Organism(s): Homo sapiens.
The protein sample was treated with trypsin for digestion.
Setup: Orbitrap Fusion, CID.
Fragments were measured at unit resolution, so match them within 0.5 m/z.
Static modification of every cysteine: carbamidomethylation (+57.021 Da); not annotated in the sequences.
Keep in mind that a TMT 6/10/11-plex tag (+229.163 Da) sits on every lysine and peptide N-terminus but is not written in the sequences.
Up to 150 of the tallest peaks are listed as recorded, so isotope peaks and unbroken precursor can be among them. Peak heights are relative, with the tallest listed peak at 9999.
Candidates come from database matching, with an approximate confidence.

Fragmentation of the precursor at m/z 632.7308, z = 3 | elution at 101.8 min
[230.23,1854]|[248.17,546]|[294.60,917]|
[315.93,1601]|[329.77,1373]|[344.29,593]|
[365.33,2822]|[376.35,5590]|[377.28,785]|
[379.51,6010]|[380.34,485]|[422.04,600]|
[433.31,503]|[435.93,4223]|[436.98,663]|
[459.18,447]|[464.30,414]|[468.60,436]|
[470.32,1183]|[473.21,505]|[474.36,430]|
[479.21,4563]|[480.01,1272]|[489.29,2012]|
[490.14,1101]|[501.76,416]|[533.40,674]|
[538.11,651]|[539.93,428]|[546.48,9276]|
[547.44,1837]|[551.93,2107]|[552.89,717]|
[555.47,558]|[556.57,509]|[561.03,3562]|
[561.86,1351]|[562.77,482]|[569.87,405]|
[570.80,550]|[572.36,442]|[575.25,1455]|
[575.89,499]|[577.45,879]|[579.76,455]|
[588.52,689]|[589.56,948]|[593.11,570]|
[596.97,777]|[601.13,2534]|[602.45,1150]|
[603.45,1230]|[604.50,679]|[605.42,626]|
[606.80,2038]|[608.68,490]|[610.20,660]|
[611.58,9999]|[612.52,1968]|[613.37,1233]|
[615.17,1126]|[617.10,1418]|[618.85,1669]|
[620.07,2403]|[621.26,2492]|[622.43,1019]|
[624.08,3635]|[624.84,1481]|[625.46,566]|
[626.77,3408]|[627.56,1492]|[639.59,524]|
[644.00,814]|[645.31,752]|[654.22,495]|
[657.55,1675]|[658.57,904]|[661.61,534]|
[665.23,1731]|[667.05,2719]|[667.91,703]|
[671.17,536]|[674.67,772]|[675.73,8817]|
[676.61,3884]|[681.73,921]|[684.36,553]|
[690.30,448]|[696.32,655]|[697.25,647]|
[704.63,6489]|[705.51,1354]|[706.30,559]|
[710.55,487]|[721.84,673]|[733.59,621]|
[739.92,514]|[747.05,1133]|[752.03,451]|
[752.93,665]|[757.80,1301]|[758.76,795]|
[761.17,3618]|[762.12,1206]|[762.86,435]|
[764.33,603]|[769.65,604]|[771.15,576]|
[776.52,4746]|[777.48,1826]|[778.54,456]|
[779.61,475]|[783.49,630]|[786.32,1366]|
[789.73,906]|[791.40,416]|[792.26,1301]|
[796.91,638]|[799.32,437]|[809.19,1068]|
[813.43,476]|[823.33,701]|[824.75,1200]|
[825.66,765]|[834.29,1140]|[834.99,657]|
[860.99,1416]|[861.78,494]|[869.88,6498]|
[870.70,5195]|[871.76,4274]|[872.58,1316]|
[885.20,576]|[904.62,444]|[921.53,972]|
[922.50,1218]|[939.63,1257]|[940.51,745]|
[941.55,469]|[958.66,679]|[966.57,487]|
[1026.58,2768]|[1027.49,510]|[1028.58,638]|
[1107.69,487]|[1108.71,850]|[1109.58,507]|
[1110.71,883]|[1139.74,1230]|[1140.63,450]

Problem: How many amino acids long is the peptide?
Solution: A total of 11 residues.

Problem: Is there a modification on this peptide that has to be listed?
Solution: No.

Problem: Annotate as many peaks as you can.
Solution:
- 376.35: y1 +K
- 489.29: y2 +L
- 546.48: y3 +G
- 776.52: y5 +TE
- 939.63: y6 +Y
- 1026.58: y7 +S
- 1139.74: y8 +I
- 620.07: y9++ +V
- 329.77: b2++ +KA
- 379.51: b3++ +V
- 435.93: b4++ +I
- 479.21: b5++ +S
- 561.03: b6++ +Y
- 611.58: b7++ +T
- 704.63: b9++ +EG
- 761.17: b10++ +L
- 551.93: b6-H2O++
- 602.45: b7-H2O++
- 667.05: b8-H2O++
- 675.73: b8++ or y4
- 626.77: prec-H2O+++
- 377.28: y1 iso1
- 547.44: y3 iso1
- 777.48: y5 iso1
- 940.51: y6 iso1
- 1027.49: y7 iso1
- 1140.63: y8 iso1

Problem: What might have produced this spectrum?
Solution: KAVISYTEGLK
ID confidence: 99%

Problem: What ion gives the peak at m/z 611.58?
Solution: For m/z 611.58, the assignment is b7++: the first 7 residues (KAVISYT), charge 2+.